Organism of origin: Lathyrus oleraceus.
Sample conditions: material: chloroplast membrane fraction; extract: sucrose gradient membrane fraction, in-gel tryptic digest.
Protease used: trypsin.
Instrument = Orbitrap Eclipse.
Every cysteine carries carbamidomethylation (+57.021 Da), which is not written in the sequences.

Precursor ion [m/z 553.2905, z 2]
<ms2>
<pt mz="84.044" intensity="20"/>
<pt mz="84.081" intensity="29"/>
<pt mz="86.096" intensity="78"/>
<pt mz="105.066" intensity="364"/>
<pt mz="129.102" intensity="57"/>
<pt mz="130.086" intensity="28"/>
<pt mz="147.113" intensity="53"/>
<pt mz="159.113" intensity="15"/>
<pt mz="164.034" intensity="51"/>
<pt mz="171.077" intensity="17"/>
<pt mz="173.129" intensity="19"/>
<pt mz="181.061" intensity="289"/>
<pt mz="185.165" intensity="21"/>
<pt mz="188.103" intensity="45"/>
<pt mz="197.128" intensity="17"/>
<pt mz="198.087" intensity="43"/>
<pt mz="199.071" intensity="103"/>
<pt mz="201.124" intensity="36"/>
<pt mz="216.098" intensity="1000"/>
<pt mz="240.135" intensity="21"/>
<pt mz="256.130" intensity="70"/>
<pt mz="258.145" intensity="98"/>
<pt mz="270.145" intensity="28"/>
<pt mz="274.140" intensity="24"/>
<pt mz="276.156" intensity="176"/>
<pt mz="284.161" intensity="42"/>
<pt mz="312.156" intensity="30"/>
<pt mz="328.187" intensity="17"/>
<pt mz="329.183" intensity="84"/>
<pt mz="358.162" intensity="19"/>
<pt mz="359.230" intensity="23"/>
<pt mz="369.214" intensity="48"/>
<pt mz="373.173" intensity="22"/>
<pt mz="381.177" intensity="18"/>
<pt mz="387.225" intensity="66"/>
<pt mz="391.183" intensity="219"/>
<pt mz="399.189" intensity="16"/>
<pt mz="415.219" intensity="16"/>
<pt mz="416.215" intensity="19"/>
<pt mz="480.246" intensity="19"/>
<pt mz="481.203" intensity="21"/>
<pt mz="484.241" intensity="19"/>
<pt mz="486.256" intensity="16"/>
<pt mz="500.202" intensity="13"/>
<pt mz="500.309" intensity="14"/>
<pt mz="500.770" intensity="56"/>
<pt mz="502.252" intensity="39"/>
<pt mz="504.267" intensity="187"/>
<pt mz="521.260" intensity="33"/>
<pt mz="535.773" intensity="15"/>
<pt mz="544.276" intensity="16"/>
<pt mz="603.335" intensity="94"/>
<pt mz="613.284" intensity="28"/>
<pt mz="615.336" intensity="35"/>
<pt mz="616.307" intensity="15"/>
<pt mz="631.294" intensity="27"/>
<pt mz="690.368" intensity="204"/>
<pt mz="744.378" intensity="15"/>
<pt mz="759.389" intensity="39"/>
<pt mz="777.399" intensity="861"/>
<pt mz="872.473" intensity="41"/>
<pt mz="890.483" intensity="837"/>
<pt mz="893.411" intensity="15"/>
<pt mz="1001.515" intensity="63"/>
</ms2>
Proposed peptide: SQISSVIDEK
Confidence: 99%
Modifications: none
Molecular formula: C46H80N12O19
Bonds covered: 8 of 9
Protein's organism: Pisum sativum
Fragment matches: y1 at 147.11 | y2 at 276.16 | y3 at 391.18 | y4 at 504.27 | y5 at 603.34 | y6 at 690.37 | y7 at 777.40 | y8 at 890.48 | b2 at 216.10 | b3 at 329.18 | b4 at 416.22 | y1-H2O at 129.10 | y1-NH3 at 130.09 | y2-H2O at 258.15 | y3-H2O at 373.17 | y4-H2O at 486.26 | y7-H2O at 759.39 | y8-H2O at 872.47 | y9-NH3 at 1001.52 | y9-H2O++ at 500.77 | b2-H2O at 198.09 | b2-NH3 at 199.07 | b3-NH3 at 312.16 | b4-NH3 at 399.19 | a2 at 188.10 | IS-CO internal at 173.13 | IS internal at 201.12 | SSV-H2O internal at 256.13 | SSV internal at 274.14 | VID internal at 328.19 | IDE internal at 358.16 | ISSV internal at 387.23 | SVID internal at 415.22 | imm(E-H2O) at 84.04 | imm(K-NH3) at 84.08 | imm(L/I) at 86.10